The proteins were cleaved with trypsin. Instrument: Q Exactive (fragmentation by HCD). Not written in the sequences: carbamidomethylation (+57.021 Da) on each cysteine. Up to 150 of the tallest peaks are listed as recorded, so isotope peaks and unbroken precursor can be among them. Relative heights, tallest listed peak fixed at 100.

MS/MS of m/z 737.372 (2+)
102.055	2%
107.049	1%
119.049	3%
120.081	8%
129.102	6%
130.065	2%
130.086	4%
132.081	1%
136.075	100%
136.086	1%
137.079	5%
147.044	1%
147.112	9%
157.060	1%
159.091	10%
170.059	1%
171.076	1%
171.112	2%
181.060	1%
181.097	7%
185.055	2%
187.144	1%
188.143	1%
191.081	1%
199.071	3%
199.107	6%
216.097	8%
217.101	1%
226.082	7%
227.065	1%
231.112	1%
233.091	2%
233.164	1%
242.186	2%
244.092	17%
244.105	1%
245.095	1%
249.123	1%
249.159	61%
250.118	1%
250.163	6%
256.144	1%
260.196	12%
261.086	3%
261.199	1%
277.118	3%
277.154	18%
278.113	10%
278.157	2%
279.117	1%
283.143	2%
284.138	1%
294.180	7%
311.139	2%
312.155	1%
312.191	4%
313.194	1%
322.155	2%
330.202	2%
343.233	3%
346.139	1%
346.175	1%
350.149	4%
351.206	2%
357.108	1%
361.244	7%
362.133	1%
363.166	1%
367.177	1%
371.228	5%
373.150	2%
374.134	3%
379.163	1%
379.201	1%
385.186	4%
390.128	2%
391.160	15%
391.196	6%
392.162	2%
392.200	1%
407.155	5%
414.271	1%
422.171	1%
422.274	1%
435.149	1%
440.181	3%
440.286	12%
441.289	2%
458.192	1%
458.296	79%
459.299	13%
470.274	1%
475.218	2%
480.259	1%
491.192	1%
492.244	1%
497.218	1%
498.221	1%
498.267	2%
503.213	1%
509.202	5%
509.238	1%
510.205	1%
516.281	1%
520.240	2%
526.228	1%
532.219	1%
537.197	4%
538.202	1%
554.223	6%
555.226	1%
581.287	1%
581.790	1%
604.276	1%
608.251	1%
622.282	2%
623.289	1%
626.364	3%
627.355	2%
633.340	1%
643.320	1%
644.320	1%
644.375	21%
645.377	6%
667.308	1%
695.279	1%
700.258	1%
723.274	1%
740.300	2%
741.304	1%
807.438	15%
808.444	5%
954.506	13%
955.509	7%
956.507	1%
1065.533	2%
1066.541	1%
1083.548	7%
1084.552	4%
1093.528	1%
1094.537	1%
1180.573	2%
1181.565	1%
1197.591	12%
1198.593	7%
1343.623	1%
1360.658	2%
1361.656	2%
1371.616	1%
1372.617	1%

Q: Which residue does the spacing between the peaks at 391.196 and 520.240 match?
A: The gap amounts to 129.044; the matching residue is glutamate (E) at residue mass 129.043.

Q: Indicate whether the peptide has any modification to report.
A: None to report.

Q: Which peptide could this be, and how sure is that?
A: {"LYNEFYWPTLK": "99%"}

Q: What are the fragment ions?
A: 147.112 y1 | 260.196 y2 | 361.244 y3 | 458.296 y4 | 644.375 y5 | 807.438 y6 | 954.506 y7 | 1083.548 y8 | 1197.591 y9 | 1360.658 y10 | 277.154 b2 | 391.196 b3 | 520.240 b4 | 667.308 b5 | 129.102 y1-H2O | 130.086 y1-NH3 | 242.186 y2-H2O | 343.233 y3-H2O | 440.286 y4-H2O | 626.364 y5-H2O | 1065.533 y8-H2O | 1180.573 y9-NH3 | 1343.623 y10-NH3 | 503.213 b4-NH3 | 249.159 a2 | 492.244 a4 | 171.112 internal-PT-CO | 181.097 internal-PT-H2O | 199.107 internal-PT | 216.097 internal-NE-CO | 226.082 internal-NE-H2O | 244.092 internal-NE | 249.123 internal-EF-CO | 250.118 internal-YN-CO | 256.144 internal-WP-CO | 277.118 internal-EF | 278.113 internal-YN | 283.143 internal-FY-CO | 284.138 internal-WP | 294.180 internal-PTL-H2O | 311.139 internal-FY | 312.191 internal-PTL | 322.155 internal-YW-CO | 350.149 internal-YW | 367.177 internal-WPT-H2O | 373.150 internal-NEF-H2O | 385.186 internal-WPT | 391.160 internal-NEF | 407.155 internal-YNE | 422.171 internal-EFY-H2O | 440.181 internal-EFY | 497.218 internal-FYW | 498.267 internal-WPTL | 554.223 internal-YNEF | 102.055 Imm-E | 120.081 Imm-F | 136.075 Imm-Y | 159.091 Imm-W | 137.079 Imm-Y 13C | 217.101 internal-NE-CO 13C | 245.095 internal-NE 13C | 250.163 a2 13C | 261.199 y2 13C | 278.157 b2 13C | 279.117 internal-YN 13C | 313.194 internal-PTL 13C | 392.162 internal-NEF 13C | 392.200 b3 13C | 441.289 y4-H2O 13C | 459.299 y4 13C | 498.221 internal-FYW 13C | 555.226 internal-YNEF 13C | 645.377 y5 13C | 808.444 y6 13C | 955.509 y7 13C | 956.507 y7 13C2 | 1066.541 y8-H2O 13C | 1084.552 y8 13C | 1198.593 y9 13C | 1361.656 y10 13C

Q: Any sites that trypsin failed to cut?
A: No, none.

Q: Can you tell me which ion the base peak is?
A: At m/z 136.075 the ion is Imm-Y, which denotes the immonium ion of tyrosine.

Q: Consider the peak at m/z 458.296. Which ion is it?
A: At m/z 458.296: y4, corresponding to the last 4 residues (PTLK), charge 1+.

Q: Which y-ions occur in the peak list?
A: y1, y2, y3, y4, y5, y6, y7, y8, y9 and y10.